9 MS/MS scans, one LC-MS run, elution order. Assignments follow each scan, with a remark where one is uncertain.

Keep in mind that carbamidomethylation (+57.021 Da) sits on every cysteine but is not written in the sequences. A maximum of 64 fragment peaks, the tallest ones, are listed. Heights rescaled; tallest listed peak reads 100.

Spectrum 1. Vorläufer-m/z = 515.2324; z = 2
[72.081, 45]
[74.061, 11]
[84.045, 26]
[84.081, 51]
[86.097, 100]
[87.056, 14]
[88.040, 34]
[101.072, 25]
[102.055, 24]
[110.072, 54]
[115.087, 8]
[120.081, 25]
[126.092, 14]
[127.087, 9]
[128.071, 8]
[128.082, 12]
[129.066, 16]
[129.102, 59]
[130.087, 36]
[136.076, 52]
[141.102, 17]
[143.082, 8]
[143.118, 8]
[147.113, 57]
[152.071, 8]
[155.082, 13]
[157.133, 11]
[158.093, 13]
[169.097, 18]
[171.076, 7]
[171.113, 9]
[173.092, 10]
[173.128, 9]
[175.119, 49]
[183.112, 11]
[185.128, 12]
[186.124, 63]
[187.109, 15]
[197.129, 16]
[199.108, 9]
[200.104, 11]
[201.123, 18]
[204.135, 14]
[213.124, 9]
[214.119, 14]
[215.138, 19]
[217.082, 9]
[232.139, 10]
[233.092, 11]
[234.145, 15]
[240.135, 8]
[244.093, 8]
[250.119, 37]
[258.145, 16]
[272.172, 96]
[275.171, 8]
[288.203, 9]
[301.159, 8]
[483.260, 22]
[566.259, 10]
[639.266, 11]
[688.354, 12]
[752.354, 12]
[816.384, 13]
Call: NYLEM(+15.99)ESK
Conf.: 0.65
Next best: other (0.35)
Measured neutral mass: 1028.450 Da
Fragment assignments: 147.113 is y1, 234.145 is y2, 639.266 is y5, 752.354 is y6, 129.102 is y1-H2O, 130.087 is y1-NH3, 688.354 is y6-CH4SO, 87.056 is a1, 250.119 is a2, 84.045 is Imm-E-H2O, 84.081 is Imm-K-NH3, 86.097 is Imm-L/I, 102.055 is Imm-E, 136.076 is Imm-Y

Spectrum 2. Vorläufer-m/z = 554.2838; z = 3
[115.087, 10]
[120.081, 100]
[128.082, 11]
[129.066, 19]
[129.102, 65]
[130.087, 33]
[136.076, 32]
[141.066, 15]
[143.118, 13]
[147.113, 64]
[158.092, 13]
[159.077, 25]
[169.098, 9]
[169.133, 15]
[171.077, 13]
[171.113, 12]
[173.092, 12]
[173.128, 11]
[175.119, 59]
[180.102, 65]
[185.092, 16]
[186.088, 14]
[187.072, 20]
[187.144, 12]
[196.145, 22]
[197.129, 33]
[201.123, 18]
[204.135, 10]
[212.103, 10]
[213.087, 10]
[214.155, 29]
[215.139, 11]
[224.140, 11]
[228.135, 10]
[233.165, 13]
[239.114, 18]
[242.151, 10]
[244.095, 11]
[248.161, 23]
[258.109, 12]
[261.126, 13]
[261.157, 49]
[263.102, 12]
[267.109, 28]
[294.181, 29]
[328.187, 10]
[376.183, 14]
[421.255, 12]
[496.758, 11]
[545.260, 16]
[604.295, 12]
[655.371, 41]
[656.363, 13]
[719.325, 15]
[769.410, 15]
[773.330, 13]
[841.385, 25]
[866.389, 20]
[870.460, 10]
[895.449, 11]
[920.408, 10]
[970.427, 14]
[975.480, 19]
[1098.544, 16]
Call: LM(+15.99)STLNNTNPHFVR isolated at M+1
Conf.: 0.99
Next best: nothing close
Protein match: Non-muscle myosin heavy chain II (nmy-2, Q22869)
Residues: 673-686
Measured neutral mass: 1659.830 Da (M+1 peak)
Fragment assignments: 175.119 is y1, 421.255 is y3, 655.371 is y5, 328.187 is y5 2+, 769.410 is y6, 870.460 is y7, 1098.544 is y9, 261.126 is b2, 158.092 is y1-NH3, 197.129 is b2-CH4SO, 120.081 is Imm-F

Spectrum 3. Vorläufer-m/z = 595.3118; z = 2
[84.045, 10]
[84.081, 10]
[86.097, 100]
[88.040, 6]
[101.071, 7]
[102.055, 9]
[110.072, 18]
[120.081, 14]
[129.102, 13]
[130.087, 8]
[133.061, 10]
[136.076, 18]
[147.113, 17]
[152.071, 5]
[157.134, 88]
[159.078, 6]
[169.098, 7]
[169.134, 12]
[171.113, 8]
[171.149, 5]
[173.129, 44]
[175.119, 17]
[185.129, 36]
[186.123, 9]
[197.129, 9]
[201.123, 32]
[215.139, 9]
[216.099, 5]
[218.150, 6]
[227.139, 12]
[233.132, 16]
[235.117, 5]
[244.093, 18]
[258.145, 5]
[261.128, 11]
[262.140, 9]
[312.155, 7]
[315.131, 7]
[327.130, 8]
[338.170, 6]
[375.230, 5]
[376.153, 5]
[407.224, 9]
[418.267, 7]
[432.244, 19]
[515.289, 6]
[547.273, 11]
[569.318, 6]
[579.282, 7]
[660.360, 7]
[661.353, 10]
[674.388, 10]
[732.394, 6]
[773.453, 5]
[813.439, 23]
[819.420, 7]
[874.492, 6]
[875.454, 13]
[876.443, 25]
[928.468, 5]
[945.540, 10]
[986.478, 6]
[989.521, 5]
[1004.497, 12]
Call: AIEGSALDGLDK isolated at M+1
Conf.: 0.99
Next best: nothing close
Protein match: Catechol O-methyltransferase domain-containing protein 1 (comt-3, Q965W3)
Residues: 121-132
Measured neutral mass: 1188.609 Da (M+1 peak)
Fragment assignments: 147.113 is y1, 262.140 is y2, 375.230 is y3, 432.244 is y4, 547.273 is y5, 660.360 is y6, 875.454 is y9, 1004.497 is y10, 185.129 is b2, 129.102 is y1-H2O, 130.087 is y1-NH3, 986.478 is y10-H2O, 157.134 is a2, 216.099 is GSA internal, 84.045 is Imm-E-H2O, 84.081 is Imm-K-NH3, 86.097 is Imm-L/I, 88.040 is Imm-D, 102.055 is Imm-E

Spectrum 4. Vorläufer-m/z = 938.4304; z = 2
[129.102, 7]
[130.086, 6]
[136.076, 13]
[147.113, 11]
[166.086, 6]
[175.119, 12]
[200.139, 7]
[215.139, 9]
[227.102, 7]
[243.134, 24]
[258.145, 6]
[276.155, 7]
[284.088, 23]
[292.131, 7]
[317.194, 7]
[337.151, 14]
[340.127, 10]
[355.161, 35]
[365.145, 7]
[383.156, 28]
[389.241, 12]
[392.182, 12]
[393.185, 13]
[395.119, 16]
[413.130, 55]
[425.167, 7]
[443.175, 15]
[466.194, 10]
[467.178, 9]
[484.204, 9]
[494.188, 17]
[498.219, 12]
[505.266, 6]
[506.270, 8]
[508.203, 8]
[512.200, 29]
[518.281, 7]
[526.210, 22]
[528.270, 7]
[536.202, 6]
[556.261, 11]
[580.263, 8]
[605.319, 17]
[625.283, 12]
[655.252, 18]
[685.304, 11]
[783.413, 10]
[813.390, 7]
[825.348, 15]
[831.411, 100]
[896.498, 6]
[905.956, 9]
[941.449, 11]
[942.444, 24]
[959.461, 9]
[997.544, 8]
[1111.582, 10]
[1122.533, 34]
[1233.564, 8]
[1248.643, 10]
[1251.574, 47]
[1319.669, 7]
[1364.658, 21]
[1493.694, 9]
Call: VN(-17.03)GEEIEYQPESEIEK
Conf.: 0.70
Next best: other (0.30)
Measured neutral mass: 1874.846 Da
Fragment assignments: 147.113 is y1, 276.155 is y2, 389.241 is y3, 518.281 is y4, 605.319 is y5, 831.411 is y7, 959.461 is y8, 1122.533 is y9, 1251.574 is y10, 1364.658 is y11, 1493.694 is y12, 383.156 is b4, 512.200 is b5, 625.283 is b6, 129.102 is y1-H2O, 130.086 is y1-NH3, 258.145 is y2-H2O, 941.449 is y8-H2O, 942.444 is y8-NH3, 1233.564 is y10-H2O, 365.145 is b4-H2O, 494.188 is b5-H2O, 355.161 is a4, 484.204 is a5, 215.139 is EI-CO internal, 227.102 is PE internal, 243.134 is EI internal, 284.088 is N(-17.03)GE internal, 292.131 is YQ internal, 413.130 is N(-17.03)GEE internal, 443.175 is PESE internal, 556.261 is PESEI internal, 685.304 is PESEIE internal, 136.076 is Imm-Y

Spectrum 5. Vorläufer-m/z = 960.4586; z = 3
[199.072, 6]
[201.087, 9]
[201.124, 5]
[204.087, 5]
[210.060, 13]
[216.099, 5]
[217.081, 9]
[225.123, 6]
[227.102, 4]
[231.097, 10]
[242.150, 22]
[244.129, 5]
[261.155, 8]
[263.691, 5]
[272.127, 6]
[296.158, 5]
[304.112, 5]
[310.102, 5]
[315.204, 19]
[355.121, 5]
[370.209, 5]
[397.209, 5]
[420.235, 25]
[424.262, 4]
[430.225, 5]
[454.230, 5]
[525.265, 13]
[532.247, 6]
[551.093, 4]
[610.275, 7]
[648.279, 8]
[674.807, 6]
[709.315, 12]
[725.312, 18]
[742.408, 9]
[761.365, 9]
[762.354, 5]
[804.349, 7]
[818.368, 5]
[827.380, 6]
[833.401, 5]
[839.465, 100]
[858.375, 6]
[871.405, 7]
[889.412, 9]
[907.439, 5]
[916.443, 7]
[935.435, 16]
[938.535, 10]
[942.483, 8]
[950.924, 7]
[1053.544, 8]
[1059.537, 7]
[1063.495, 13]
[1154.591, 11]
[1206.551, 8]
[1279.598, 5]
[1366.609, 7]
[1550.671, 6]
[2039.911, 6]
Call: TEELHDPLQSESSAAETDVPPTTQPAK isolated at M+1
Conf.: 0.99
Next best: nothing close
Protein match: PH domain-containing protein (C26B9.1, Q18202)
Residues: 51-77
Measured neutral mass: 2878.354 Da (M+1 peak)
Fragment assignments: 315.204 is y3, 742.408 is y7, 839.465 is y8, 420.235 is y8 2+, 938.535 is y9, 1053.544 is y10, 1154.591 is y11, 231.097 is b2, 610.275 is b5, 725.312 is b6, 935.435 is b8, 1063.495 is b9, 532.247 is b9 2+, 1279.598 is b11, 1366.609 is b12, 2039.911 is b19, 201.124 is y2-NH3, 804.349 is b7-H2O, 674.807 is b12-H2O 2+, 199.072 is SE-H2O internal, 201.087 is AE internal, 216.099 is QS internal, 217.081 is SE internal, 242.150 is LQ internal, 296.158 is PPT internal, 304.112 is SES internal, 397.209 is PPTT internal, 454.230 is DPLQ internal, 525.265 is PPTTQ internal

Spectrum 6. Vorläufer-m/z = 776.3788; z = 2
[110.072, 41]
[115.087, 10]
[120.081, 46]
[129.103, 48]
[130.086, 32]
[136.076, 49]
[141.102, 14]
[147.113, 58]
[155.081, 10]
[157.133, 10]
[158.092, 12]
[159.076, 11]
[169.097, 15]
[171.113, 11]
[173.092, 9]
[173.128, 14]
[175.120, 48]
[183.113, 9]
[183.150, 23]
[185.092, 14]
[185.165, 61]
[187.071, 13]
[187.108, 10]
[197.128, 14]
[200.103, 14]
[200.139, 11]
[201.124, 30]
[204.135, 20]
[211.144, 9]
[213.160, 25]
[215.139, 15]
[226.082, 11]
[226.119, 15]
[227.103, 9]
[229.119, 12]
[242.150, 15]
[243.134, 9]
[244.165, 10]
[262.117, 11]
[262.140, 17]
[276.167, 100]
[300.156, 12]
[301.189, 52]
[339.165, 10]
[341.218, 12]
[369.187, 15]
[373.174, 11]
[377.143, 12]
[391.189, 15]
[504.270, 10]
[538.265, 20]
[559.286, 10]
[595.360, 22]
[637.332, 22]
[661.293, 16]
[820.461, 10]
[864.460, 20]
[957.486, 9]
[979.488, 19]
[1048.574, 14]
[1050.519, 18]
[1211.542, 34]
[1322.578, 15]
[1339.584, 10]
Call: unidentified
Measured neutral mass: 1550.743 Da

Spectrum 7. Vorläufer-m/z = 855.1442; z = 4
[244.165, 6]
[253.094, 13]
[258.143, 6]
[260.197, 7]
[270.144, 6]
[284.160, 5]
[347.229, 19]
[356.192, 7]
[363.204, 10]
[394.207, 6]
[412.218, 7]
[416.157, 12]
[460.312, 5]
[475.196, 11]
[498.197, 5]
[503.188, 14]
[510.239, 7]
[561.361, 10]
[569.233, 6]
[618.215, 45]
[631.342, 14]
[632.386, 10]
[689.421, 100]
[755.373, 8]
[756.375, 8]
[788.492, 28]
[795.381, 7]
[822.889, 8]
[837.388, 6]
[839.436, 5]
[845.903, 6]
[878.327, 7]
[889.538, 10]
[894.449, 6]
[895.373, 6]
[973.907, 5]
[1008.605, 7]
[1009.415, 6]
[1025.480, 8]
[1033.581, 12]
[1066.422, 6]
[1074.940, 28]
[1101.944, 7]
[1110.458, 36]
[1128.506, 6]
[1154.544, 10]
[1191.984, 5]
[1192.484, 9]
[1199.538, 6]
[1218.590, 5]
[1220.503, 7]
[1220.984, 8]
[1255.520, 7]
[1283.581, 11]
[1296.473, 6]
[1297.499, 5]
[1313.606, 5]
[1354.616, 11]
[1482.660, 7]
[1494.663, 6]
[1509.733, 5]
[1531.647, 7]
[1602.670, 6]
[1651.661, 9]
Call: SDYHDPYTSDDELLHTGSDAYGSTVGATISLK isolated at M+2
Conf.: 0.99
Next best: nothing close
Protein match: Phosphatidylinositol 4-kinase type 2 (CELE_ZC8.6, Q23083)
Residues: 82-113
Measured neutral mass: 3416.548 Da (M+2 peak)
Fragment assignments: 260.197 is y2, 347.229 is y3, 460.312 is y4, 561.361 is y5, 632.386 is y6, 689.421 is y7, 788.492 is y8, 889.538 is y9, 1033.581 is y11, 503.188 is b4, 618.215 is b5, 878.327 is b7, 1066.422 is b9, 1296.473 is b11, 1651.661 is b14, 973.907 is b17 2+, 1074.940 is b19 2+, 1110.458 is b20 2+, 1191.984 is b21 2+, 1220.503 is b22 2+, 1509.733 is y16-NH3, 755.373 is y16-NH3 2+, 475.196 is a4, 253.094 is HD internal, 258.143 is TVG internal, 416.157 is DYH internal, 1192.484 is b21 2+ iso1

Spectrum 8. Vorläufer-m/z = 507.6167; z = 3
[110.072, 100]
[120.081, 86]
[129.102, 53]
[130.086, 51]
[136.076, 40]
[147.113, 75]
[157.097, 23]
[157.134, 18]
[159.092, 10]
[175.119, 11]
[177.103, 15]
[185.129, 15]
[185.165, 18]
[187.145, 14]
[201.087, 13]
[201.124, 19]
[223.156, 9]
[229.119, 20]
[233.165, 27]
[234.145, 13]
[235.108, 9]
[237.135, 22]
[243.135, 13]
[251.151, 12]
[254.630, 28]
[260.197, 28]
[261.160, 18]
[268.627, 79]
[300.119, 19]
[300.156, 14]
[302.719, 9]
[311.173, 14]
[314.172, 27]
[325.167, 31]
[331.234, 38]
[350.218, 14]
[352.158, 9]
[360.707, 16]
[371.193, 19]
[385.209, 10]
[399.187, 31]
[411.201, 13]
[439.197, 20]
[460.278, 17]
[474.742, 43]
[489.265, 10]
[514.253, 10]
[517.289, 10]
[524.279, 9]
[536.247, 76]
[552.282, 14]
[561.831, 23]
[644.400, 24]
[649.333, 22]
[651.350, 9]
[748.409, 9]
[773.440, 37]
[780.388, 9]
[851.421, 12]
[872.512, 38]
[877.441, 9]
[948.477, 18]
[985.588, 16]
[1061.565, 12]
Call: PSDVHLVEALEALK
Conf.: 0.99
Next best: nothing close
Protein match: UBX domain-containing protein 6 (ubxn-6, Q8WTJ4)
Residues: 246-259
Measured neutral mass: 1519.828 Da
Fragment assignments: 147.113 is y1, 260.197 is y2, 331.234 is y3, 460.278 is y4, 644.400 is y6, 773.440 is y7, 872.512 is y8, 985.588 is y9, 561.831 is y10 2+, 300.119 is b3, 399.187 is b4, 536.247 is b5, 268.627 is b5 2+, 649.333 is b6, 325.167 is b6 2+, 877.441 is b8, 948.477 is b9, 474.742 is b9 2+, 1061.565 is b10, 129.102 is y1-H2O, 130.086 is y1-NH3, 157.097 is a2, 371.193 is a4, 157.134 is AL-CO internal, 185.129 is AL internal, 201.087 is EA internal, 201.124 is VE-CO internal, 223.156 is HL-CO internal, 229.119 is VE internal, 237.135 is VH internal, 243.135 is LE internal, 251.151 is HL internal, 300.156 is VEA internal, 314.172 is EAL internal, 350.218 is VHL internal, 385.209 is ALEA internal, 439.197 is SDVH internal, 110.072 is Imm-H

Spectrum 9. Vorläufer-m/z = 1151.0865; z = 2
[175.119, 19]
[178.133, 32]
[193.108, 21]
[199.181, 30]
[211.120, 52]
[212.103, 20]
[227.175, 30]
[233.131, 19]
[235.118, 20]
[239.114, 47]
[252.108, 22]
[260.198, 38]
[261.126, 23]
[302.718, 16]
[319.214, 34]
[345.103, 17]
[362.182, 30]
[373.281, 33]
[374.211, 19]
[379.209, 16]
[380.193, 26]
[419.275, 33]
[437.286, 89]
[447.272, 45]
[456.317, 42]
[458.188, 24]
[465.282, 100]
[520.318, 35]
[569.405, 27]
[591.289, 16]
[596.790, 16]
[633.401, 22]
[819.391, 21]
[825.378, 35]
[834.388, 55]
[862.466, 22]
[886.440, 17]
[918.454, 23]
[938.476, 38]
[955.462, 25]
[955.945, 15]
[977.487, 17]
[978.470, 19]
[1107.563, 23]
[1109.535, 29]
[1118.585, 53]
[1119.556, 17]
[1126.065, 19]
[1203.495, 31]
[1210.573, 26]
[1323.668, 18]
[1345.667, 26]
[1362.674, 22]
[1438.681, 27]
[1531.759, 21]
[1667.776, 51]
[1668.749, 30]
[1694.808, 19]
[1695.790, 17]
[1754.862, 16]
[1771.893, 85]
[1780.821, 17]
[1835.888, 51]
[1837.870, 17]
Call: LQHNLYWTHGTASLENLFR isolated at M+1
Conf.: 0.65
Next best: other (0.35)
Measured neutral mass: 2300.158 Da (M+1 peak)
Fragment assignments: 175.119 is y1, 1107.563 is y10, 1345.667 is y12, 1531.759 is y13, 1694.808 is y14, 379.209 is b3, 955.462 is b7, 362.182 is b3-NH3

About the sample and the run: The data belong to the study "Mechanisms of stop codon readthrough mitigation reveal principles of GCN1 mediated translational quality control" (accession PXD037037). Species in the dataset: Caenorhabditis elegans and Homo sapiens. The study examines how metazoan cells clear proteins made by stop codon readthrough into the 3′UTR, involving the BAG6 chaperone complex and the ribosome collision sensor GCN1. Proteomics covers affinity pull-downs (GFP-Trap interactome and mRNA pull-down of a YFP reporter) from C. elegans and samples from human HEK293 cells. Digested with trypsin. The measurements used Q Exactive HF as the mass spectrometer and HCD for fragmentation.